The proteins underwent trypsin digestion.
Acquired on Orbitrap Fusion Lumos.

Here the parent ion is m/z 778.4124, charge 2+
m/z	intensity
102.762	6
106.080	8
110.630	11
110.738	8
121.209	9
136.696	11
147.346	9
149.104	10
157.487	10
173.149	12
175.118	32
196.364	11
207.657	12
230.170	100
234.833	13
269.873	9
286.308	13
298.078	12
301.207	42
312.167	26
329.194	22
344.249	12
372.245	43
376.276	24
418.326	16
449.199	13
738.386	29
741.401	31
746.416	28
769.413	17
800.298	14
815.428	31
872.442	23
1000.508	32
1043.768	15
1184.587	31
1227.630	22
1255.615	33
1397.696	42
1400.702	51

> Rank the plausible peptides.
[TMT6plex]-AAWQEGAGVQPGR
Confidence in the match: confident, 99%

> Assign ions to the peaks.
y(1): 175.118
whole tag: 230.170
b(1): 301.207
y(3)-17: 312.167
y(3): 329.194
a(2): 344.249
b(2): 372.245
y(8): 741.401
precursor-18^2+: 769.413
b(5): 815.428
b(6): 872.442
b(8): 1000.508
y(11): 1184.587
b(10): 1227.630
y(12): 1255.615

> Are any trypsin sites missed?
Missed sites: 0.

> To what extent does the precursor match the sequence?
The calculated m/z comes out at 778.4126, for an error of -0.2 ppm.